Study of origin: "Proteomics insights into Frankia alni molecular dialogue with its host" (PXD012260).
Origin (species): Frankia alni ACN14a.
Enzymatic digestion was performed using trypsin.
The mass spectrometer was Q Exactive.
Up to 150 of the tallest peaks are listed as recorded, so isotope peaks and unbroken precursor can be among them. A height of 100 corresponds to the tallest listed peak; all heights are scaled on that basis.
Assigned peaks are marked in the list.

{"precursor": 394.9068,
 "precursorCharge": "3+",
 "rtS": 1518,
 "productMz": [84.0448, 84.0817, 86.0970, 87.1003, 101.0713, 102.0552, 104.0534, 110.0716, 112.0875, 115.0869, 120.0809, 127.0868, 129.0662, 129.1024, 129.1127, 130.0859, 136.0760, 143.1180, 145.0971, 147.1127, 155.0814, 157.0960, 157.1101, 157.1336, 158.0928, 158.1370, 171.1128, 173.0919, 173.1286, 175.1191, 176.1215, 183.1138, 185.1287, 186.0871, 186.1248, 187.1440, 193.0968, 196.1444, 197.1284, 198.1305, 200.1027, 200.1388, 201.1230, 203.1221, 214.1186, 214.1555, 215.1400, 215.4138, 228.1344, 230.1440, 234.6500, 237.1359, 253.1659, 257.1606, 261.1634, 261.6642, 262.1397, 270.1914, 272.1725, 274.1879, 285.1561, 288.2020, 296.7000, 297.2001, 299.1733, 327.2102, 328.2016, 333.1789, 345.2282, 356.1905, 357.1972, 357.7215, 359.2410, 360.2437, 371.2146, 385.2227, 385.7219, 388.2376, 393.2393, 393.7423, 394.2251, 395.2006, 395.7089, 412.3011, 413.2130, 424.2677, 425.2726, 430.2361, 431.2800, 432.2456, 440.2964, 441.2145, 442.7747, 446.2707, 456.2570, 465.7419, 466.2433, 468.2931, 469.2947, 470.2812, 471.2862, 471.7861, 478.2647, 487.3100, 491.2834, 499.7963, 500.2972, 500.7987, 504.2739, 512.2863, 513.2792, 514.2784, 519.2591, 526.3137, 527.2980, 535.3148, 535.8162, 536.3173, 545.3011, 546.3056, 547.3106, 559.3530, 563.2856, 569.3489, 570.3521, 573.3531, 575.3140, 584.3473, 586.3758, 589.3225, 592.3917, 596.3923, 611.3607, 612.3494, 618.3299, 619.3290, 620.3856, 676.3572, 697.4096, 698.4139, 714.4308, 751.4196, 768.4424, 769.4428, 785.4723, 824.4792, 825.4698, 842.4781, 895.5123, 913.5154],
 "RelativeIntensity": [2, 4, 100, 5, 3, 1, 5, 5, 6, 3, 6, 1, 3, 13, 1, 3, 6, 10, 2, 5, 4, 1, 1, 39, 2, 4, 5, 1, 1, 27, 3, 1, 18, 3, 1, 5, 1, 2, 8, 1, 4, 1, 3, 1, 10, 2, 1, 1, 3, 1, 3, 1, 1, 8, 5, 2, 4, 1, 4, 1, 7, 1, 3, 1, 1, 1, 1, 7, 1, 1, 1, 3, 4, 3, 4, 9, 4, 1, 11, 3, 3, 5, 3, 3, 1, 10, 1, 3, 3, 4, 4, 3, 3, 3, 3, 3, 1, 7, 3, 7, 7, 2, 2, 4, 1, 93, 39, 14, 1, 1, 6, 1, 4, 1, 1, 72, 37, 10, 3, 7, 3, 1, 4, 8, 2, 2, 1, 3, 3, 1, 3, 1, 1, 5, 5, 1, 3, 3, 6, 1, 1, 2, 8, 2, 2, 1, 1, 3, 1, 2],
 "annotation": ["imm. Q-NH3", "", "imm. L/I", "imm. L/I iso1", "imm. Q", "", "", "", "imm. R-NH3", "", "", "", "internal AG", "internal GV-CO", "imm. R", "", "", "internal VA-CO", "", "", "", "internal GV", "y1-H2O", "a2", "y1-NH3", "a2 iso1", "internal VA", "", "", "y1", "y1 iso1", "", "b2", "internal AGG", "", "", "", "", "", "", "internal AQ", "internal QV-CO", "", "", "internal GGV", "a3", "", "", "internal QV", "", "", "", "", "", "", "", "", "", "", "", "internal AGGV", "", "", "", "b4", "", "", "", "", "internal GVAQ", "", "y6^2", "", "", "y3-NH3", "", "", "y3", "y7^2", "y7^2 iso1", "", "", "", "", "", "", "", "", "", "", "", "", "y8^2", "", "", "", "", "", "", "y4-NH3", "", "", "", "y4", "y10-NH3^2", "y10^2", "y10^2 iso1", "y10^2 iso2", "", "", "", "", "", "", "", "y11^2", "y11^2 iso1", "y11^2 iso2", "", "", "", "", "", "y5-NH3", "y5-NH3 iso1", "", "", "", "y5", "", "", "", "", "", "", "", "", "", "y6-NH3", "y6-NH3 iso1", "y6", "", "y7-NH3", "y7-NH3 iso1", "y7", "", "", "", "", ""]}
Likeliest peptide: LAGGVAQVVGRR
Confidence: 99%
Formula: C50H91N19O14
Monoisotopic mass: 1181.6993 Da
Precursor mass error: -0.6 ppm
Explained intensity: 68%
Backbone bonds with an ion: 9 of 11
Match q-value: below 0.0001
From protein: Argininosuccinate synthase (argG, Q0RFB2)
Residues: 342-353
Likely interfering peptide: RLADGVTPPVR, charge 3, m/z 394.23; its peaks: 270.1914 b2 | 274.1879 y2 | 456.2570 b4 | 468.2931 y4 | 513.2792 b5 | 612.3494 b6